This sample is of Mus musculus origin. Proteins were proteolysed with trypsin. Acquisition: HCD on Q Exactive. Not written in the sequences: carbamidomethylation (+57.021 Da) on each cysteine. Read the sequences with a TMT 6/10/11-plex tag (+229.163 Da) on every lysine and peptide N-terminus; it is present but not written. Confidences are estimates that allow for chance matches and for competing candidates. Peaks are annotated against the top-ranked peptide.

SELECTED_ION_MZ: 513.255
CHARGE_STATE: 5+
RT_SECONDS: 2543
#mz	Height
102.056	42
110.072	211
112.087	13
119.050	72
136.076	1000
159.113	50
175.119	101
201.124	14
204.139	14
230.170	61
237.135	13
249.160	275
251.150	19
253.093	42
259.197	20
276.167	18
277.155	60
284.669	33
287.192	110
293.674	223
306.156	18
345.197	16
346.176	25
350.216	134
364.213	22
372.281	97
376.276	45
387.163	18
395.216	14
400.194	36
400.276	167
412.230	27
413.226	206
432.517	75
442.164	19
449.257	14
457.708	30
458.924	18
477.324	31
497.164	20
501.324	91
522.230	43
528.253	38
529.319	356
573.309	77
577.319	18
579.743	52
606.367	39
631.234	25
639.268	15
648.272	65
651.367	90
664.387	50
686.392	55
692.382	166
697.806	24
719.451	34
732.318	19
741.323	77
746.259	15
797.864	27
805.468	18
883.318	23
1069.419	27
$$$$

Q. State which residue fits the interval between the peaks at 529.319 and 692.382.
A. The gap amounts to 163.063; the matching residue is tyrosine (Y) at residue mass 163.063.

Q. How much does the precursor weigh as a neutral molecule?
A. Result 2561.239 Da; calc: (m/z − 1.00728) × 5.

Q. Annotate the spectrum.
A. y1 = 175.119 | y2 = 276.167 | y3 = 413.226 | y4 = 528.253 | y6++ = 400.194 | y7++ = 457.708 | y8++ = 522.230 | y9++ = 579.743 | y10++ = 648.272 | y10+++ = 432.517 | y11++ = 697.806 | y12++ = 741.323 | y13++ = 797.864 | b1 = 287.192 | b2 = 400.276 | b3 = 529.319 | b4 = 692.382 | b5 = 805.468 | y3-H2O = 395.216 | y10-H2O++ = 639.268 | y12-H2O++ = 732.318 | a1 = 259.197 | a2 = 372.281 | a3 = 501.324 | a4 = 664.387 | int. LS = 201.124 | int. VH = 237.135 | int. YL-CO = 249.160 | int. HD = 253.093 | int. YL = 277.155 | int. DRD = 387.163 | int. HDED = 497.164 | immonium E = 102.056 | immonium H = 110.072 | immonium R-NH3 = 112.087 | immonium Y = 136.076 | tag ion = 230.170

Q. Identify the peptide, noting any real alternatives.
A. GLEYLYLSVHDEDRDDHTR
Est. probability: 0.99